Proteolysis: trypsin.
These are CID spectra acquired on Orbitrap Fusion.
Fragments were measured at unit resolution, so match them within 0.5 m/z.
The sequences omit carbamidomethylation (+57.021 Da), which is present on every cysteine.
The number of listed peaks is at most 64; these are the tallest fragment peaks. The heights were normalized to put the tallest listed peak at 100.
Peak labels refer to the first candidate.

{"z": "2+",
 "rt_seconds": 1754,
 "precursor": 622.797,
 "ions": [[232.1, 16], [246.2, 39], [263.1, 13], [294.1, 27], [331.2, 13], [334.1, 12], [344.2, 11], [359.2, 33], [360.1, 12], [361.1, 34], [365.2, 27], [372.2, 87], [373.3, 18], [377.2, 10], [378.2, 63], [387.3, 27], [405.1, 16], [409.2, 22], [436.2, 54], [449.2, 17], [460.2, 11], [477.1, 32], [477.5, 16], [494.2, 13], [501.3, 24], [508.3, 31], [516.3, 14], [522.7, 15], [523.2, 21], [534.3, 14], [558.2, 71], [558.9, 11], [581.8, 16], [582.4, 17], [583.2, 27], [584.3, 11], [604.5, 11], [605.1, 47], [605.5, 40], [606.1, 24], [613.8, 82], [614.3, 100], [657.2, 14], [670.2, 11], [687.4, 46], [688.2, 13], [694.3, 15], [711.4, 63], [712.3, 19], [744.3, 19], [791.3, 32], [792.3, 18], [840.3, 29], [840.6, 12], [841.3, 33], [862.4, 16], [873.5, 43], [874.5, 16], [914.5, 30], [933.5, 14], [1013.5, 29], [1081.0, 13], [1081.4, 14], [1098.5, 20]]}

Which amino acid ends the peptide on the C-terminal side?
Lysine (K).

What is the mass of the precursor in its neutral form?
The expression (m/z − 1.00728) × 2 evaluates to 1243.579 Da.

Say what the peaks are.
232.1,b2
331.2,b3
372.2,y3
373.3,y3 13C
460.2,b4
501.3,y4
558.2,y5
613.8,p-H2O 2+
670.2,b6-NH3
687.4,b6
688.2,b6 13C
744.3,b7
873.5,b8
874.5,b8 13C
914.5,y8
1013.5,y9
1081.4,b10-NH3
1098.5,b10

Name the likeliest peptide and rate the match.
ACVEQVGEPQK
Assignment confidence: 0.99

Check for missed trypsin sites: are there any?
None were missed.

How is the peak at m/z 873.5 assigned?
mz=873.5; ion=b8; description=the first 8 residues (ACVEQVGE), charge 1+